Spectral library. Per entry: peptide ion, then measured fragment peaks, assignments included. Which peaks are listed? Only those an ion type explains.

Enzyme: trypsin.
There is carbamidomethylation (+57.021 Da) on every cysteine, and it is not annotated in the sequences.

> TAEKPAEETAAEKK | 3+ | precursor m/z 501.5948
115.087 / 3 "int(AA-CO)"
129.102 / 100 "y1-H2O+"
130.087 / 12 "y1-NH3+"
143.082 / 4 "int(AA)"
145.097 / 88 "a2+"
147.113 / 25 "y1+"
155.083 / 3 "b2-H2O+"
169.098 / 3 "int(PA)"
173.092 / 54 "b2+"
183.077 / 3 "int(AE-H2O)"
201.087 / 7 "int(AE)"
240.135 / 40 "int(EK-H2O)"
258.144 / 7 "int(EK)"
273.666 / 10 "y5++"
275.207 / 19 "y2+"
298.141 / 4 "int(PAE)"
302.135 / 3 "b3+"
324.190 / 11 "y6++"
364.185 / 3 "b7++"
373.174 / 3 "int(ETAA)"
379.708 / 4 "y7-H2O++"
404.251 / 3 "y3+"
427.184 / 4 "int(PAEE)"
428.706 / 3 "b8++"
470.225 / 7 "b9-H2O++"
475.290 / 25 "y4+"
495.591 / 14 "p-H2O+++"
528.270 / 9 "y10-H2O++"
537.276 / 36 "y10++"
546.328 / 31 "y5+"
601.323 / 14 "y11++"
647.373 / 26 "y6+"
656.839 / 20 "y12-H2O++"
665.845 / 22 "y12++"
692.355 / 3 "y13-H2O++"
701.369 / 20 "y13++"
727.365 / 12 "b7+"
759.393 / 3 "y7-NH3+"
776.416 / 11 "y7+"
1055.549 / 3 "y10-H2O+"
1073.550 / 38 "y10+"
Chance of being right: 0.99

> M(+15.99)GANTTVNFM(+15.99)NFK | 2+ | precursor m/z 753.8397
120.081 / 11 "imm F"
129.102 / 100 "y1-H2O+"
130.086 / 16 "y1-NH3+"
141.066 / 7 "b2-CH4SO+"
147.113 / 31 "y1+"
205.064 / 34 "b2+"
212.104 / 10 "b3-CH4SO+"
276.101 / 25 "b3+"
390.143 / 7 "b4+"
391.196 / 8 "y3-NH3+"
408.224 / 8 "y3+"
702.324 / 9 "y5+"
816.372 / 18 "y6+"
915.436 / 10 "y7+"
952.483 / 9 "y8-CH4SO+"
1016.486 / 16 "y8+"
1117.532 / 9 "y9+"
1231.579 / 11 "y10+"
Chance of being right: 0.99

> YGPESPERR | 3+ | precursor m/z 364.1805
102.056 / 1 "imm E"
112.087 / 3 "imm R-NH3"
127.087 / 5 "int(GP-CO)"
136.076 / 100 "imm Y"
155.081 / 5 "int(GP)"
166.114 / 3 "y2++"
175.119 / 11 "y1+"
193.097 / 9 "a2+"
199.107 / 3 "int(PE-CO)"
221.092 / 7 "b2+"
227.102 / 4 "int(PE)"
279.161 / 1 "y4++"
284.123 / 3 "int(GPE)"
290.819 / 18 "y7+++"
322.677 / 23 "y5++"
331.221 / 7 "y2+"
371.155 / 1 "int(GPES)"
378.194 / 4 "y6-H2O++"
387.198 / 13 "y6++"
427.211 / 2 "y7-NH3++"
435.725 / 39 "y7++"
455.229 / 1 "y8-H2O++"
455.723 / 4 "y8-NH3++"
464.235 / 73 "y8++"
557.313 / 3 "y4+"
627.319 / 4 "y5-NH3+"
644.343 / 1 "y5+"
756.357 / 2 "y6-NH3+"
Chance of being right: 0.99

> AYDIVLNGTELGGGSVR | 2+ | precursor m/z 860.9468
136.076 / 52 "imm Y"
171.113 / 15 "int(LG)"
175.120 / 26 "y1+"
201.123 / 30 "int(DI-CO)"
207.113 / 15 "a2+"
229.119 / 14 "int(DI)"
235.108 / 17 "b2+"
328.187 / 14 "int(DIV)"
350.135 / 100 "b3+"
435.225 / 28 "a4+"
458.240 / 40 "y5-NH3+"
463.217 / 41 "b4+"
532.285 / 23 "y6+"
534.292 / 13 "a5+"
562.291 / 19 "b5+"
645.378 / 18 "y7+"
774.419 / 18 "y8+"
852.434 / 13 "p-NH3++"
875.448 / 17 "y9+"
932.481 / 61 "y10+"
1046.521 / 83 "y11+"
1142.581 / 15 "y12-NH3+"
1159.608 / 87 "y12+"
1241.635 / 12 "y13-NH3+"
1258.672 / 49 "y13+"
Chance of being right: 0.99